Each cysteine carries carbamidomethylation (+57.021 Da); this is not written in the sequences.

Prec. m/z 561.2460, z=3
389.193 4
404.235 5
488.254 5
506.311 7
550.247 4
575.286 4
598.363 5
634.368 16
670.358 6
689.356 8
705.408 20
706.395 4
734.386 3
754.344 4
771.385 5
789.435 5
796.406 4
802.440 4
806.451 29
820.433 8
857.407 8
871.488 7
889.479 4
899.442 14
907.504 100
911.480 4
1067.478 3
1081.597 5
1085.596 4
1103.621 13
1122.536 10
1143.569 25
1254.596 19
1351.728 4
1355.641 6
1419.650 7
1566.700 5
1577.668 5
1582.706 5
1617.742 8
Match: DFM[Oxidation]EPFGATEHWAK
Confidence: 0.90
Calculated mass: 1680.7242 Da; Mass error: -4.8 ppm; Intensity explained: 22%; Bond coverage: 6 of 13; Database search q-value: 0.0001; Measured neutral mass: 1680.716 Da; Residues the ladder does not order: M3-E4, P5-F6, G7-A8, T9-H11, W12-K14
Annotation: y_3 (404.235), y_6 (771.385), y_8 (899.442), y_10 (1143.569), y_12 (1419.650), y_13 (1566.700), y_11-H2O (1254.596), y_12-CH4SO (1355.641)

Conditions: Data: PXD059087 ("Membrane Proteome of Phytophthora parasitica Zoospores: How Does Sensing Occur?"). The sample comes from Phytophthora nicotianae. Conditions of this sample: material: zoospore flagella membrane fraction; time: zoospore stage; medium: V8 liquid medium, then 2% water agar for 7 days, zoospores released in water; extract: membrane-enriched (Mem-PER), SDS-PAGE gel band in-gel tryptic digest. Proteolysis was carried out with trypsin. MS instrument: timsTOF Pro.